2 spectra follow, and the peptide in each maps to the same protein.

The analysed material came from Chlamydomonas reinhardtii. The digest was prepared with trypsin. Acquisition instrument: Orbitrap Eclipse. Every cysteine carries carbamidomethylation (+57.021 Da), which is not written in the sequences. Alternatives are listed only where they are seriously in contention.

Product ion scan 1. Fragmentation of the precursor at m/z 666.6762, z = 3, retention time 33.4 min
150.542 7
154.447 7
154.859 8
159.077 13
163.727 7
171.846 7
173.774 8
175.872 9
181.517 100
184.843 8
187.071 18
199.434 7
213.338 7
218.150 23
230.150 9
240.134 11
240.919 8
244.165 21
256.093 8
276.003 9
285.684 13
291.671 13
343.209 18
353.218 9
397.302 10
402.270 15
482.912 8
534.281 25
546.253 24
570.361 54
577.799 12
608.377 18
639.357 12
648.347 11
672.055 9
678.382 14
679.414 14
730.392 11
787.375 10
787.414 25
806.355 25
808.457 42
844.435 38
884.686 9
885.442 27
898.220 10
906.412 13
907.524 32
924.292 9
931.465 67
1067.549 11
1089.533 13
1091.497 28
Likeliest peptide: KTPPLAAEVCSGGCPAALAK
Estimated probability: 99%
Fragment matches:
218.150 y2
402.270 y4
570.361 y6
285.684 y6++
730.392 y7
787.414 y8
844.435 y9
931.465 y10
1091.497 y11
546.253 y11++
230.150 b2
608.377 b6
679.414 b7
808.457 b8
907.524 b9
1067.549 b10
534.281 b10++
577.799 b11++
240.134 int(PAA)
353.218 int(PLAA)

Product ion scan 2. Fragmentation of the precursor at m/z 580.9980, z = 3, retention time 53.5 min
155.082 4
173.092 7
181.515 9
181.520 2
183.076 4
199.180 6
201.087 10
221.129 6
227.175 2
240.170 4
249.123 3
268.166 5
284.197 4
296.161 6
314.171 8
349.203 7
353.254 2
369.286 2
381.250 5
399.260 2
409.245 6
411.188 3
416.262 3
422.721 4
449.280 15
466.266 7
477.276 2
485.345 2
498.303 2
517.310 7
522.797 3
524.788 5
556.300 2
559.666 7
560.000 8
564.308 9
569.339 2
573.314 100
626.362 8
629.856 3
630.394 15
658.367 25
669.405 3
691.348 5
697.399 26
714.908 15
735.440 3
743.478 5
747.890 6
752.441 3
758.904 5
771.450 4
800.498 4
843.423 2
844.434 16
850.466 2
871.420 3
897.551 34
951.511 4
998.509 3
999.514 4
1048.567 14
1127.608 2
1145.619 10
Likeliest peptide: RVLEAGAM(+15.99)PGILTQLR
Estimated probability: 99%
Fragment matches:
416.262 y3
517.310 y4
630.394 y5
743.478 y6
800.498 y7
897.551 y8
449.280 y8++
522.797 y9++
498.303 b4
569.339 b5
626.362 b6
697.399 b7
349.203 b7++
844.434 b8
422.721 b8++
998.509 b10
556.300 b11++
669.405 a7
559.666 parent-CH4SO+++
268.166 int(PGI)
284.197 int(GIL)
296.161 int(LEA-H2O)
314.171 int(LEA)
381.250 int(PGIL)
560.000 parent-CH4SO+++ 13C
999.514 b10 13C

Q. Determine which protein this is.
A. Uncharacterized protein (CHLRE_12g522150v5, A0A2K3D452).

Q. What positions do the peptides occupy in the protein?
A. RVLEAGAMPGILTQLR (140-155), KTPPLAAEVCSGGCPAALAK (306-325).

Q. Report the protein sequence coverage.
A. Coverage 6% (36/571 residues).